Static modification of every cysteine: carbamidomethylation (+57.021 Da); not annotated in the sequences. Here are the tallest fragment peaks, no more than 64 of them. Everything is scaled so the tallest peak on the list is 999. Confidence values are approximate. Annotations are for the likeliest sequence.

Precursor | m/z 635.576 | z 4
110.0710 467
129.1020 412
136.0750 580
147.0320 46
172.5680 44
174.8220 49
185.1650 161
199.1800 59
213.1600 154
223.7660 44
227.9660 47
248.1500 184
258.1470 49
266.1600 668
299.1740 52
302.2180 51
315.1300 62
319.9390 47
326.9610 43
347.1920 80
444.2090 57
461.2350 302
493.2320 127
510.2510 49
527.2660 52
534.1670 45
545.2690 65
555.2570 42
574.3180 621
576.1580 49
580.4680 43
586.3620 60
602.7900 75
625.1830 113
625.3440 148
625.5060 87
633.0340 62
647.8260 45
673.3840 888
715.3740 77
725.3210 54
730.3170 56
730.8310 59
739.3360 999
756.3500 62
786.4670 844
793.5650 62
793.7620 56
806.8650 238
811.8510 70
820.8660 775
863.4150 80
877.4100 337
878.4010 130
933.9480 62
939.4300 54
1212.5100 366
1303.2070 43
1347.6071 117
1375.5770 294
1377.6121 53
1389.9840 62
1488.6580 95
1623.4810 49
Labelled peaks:
imm H	110.0710
y(1)-H2O	129.1020
imm Y	136.0750
internal IV-CO	185.1650
internal IV	213.1600
b(2)-H2O	248.1500
y(2)-H2O	258.1470
b(2)	266.1600
internal NAE	315.1300
y(3)	347.1920
y(4)-NH3	444.2090
y(4)	461.2350
b(13) 3+	493.2320
b(9) 2+	545.2690
y(5)	574.3180
b(10) 2+	602.7900
y(6)	673.3840
internal PEYTPH	725.3210
b(13)-NH3 2+	730.8310
b(13) 2+	739.3360
y(7)	786.4670
b(14)-H2O 2+	811.8510
b(14) 2+	820.8660
b(15) 2+	877.4100
b(16) 2+	933.9480
Likeliest peptide: HKPEYTPHVDTGDYIIVINAEK (good)
Modifications: none
Elemental formula: C115H175N29O36
Measured neutral mass: 2538.275 Da
Residues the ladder does not order: H1-K2, P3-V9, T11-D13, A20-K22

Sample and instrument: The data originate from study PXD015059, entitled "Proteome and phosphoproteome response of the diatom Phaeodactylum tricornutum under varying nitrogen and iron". Conditions of this sample: organism: Phaeodactylum tricornutum; material: cells. The proteins underwent trypsin digestion. The mass spectrometer used for acquisition was LTQ Orbitrap Velos.